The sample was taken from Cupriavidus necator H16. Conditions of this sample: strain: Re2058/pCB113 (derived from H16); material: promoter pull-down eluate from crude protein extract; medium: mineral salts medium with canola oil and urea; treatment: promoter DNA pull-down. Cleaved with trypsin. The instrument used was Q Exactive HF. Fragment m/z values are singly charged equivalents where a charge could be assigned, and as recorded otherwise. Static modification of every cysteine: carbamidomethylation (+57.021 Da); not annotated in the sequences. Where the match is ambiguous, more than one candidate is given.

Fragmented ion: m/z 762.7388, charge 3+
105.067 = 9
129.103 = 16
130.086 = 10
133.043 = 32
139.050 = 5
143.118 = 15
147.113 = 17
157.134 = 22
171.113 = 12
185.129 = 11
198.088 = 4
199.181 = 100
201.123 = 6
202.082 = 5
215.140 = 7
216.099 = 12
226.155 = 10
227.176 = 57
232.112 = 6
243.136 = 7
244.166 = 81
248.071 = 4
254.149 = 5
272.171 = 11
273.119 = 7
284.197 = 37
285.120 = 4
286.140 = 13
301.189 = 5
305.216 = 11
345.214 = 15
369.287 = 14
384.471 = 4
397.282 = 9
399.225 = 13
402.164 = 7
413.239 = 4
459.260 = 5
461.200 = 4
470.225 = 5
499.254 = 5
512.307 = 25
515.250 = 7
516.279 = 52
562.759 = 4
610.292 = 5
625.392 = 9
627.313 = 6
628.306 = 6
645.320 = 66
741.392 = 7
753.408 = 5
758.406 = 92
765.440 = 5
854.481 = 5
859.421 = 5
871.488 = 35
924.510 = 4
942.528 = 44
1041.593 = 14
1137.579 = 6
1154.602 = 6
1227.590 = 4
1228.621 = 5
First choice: IIGIDLGTTNSCVAILEGNTPK
Match probability: 0.99
Not ruled out: none
Formula: C98H168N26O34S; Mass error: +0.4 ppm; Share of listed intensity explained: 86%; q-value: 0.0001; Source protein: Chaperone protein DnaK (dnaK, Q0K757)
Fragment annotation:
105.067 = 9 ?
129.103 = 16 y1-H2O+
130.086 = 10 y1-NH3+
133.043 = 32 imm(C(cam))
139.050 = 5 ?
143.118 = 15 internal IG-CO
147.113 = 17 y1+
157.134 = 22 internal AI-CO
171.113 = 12 internal IG
185.129 = 11 internal AI
198.088 = 4 internal TN-H2O
199.181 = 100 a2+
201.123 = 6 ?
202.082 = 5 internal NS
215.140 = 7 internal LE-CO
216.099 = 12 internal TN
226.155 = 10 y2-H2O+
227.176 = 57 b2+
232.112 = 6 ?
243.136 = 7 internal LE
244.166 = 81 y2+
248.071 = 4 internal SC
254.149 = 5 ?
272.171 = 11 ?
273.119 = 7 internal GNT
284.197 = 37 b3+
285.120 = 4 ?
286.140 = 13 internal GID
301.189 = 5 ?
305.216 = 11 ?
345.214 = 15 y3+
369.287 = 14 a4+
384.471 = 4 ?
397.282 = 9 b4+
399.225 = 13 internal IGID
402.164 = 7 internal EGNT
413.239 = 4 internal ILEG
459.260 = 5 y4+
461.200 = 4 ?
470.225 = 5 ?
499.254 = 5 y5-NH3+
512.307 = 25 b5+
515.250 = 7 ?
516.279 = 52 y5+
562.759 = 4 ?
610.292 = 5 ?
625.392 = 9 b6+
627.313 = 6 y6-H2O+
628.306 = 6 ?
645.320 = 66 y6+
741.392 = 7 ?
753.408 = 5 ?
758.406 = 92 y7+
765.440 = 5 ?
854.481 = 5 ?
859.421 = 5 ?
871.488 = 35 y8+
924.510 = 4 y9-H2O+
942.528 = 44 y9+
1041.593 = 14 y10+
1137.579 = 6 ?
1154.602 = 6 ?
1227.590 = 4 ?
1228.621 = 5 ?